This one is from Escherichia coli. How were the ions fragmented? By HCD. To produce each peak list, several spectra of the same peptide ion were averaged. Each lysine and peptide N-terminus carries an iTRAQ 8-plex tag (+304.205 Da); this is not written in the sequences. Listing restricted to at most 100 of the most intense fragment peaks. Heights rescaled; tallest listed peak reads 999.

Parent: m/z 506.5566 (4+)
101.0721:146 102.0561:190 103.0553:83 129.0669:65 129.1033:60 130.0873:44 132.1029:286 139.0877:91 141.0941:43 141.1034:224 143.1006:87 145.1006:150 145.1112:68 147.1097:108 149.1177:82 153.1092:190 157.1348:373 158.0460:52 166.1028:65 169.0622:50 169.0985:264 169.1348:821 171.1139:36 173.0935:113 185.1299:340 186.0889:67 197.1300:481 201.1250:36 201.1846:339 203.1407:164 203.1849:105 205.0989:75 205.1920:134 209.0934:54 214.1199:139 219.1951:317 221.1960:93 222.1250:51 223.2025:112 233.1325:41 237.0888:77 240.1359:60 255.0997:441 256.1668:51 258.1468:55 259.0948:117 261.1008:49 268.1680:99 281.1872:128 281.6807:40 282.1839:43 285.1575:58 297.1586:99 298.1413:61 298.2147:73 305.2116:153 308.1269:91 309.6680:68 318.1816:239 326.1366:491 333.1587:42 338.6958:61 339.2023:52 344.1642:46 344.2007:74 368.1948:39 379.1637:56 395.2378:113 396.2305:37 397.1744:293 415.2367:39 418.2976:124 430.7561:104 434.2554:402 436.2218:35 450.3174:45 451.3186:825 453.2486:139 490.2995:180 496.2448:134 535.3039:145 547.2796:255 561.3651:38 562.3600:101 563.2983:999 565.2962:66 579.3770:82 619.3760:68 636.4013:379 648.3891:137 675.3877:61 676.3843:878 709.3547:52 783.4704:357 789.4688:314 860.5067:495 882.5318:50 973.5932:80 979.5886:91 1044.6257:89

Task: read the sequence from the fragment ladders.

For the precursor at m/z 506.5566 in charge state 4+, the neutral mass is 2022.197 Da.

y series, C-terminal end first, starting from the mass of water plus a proton (19.018):
y1 451.3186: +432.3008 = K(+304.21)
y2 579.3770: +128.0584 = Q
y3 636.4013: +57.0243 = G
y4 783.4704: +147.0691 = F
y5 882.5318: +99.0614 = V
y6 979.5886: +97.0568 = P
Subtracting the last y ion from MH+: 1043.62 = an unread stretch

b ions in order from the N-terminus, measured from a proton (1.007):
b1 434.2554: +433.2481 = E with the terminal +304.21
b2 563.2983: +129.0429 = E
b3 676.3843: +113.0860 = L/I
b4 789.4688: +113.0845 = L/I
b5 860.5067: +71.0379 = A
b6 973.5932: +113.0865 = L/I
b7 1044.6257: +71.0325 = A

Sequence matched: EELLAIAPVFGQK (theoretical mass 2022.197 Da). The mass differences alone cannot distinguish L from I.

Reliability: very high
Ion assignments: 101.07 = imm Q, 102.06 = imm E, 256.17 = internal AIA, 268.17 = internal APV, 281.68 = y2-NH3++, 282.18 = internal IAP, 298.21 = internal LLA, 305.21 = whole tag, 333.16 = internal FGQ, 344.20 = internal PVF, 415.24 = internal APVF, 434.26 = b1+, 451.32 = y1+, 490.30 = y6++, 535.30 = a2+, 561.37 = y2-H2O+, 563.30 = b2+, 579.38 = y2+, 619.38 = y3-NH3+, 636.40 = y3+, 648.39 = a3+, 676.38 = b3+, 783.47 = y4+, 789.47 = b4+, 860.51 = b5+, 882.53 = y5+, 973.59 = b6+, 979.59 = y6+, 1044.63 = b7+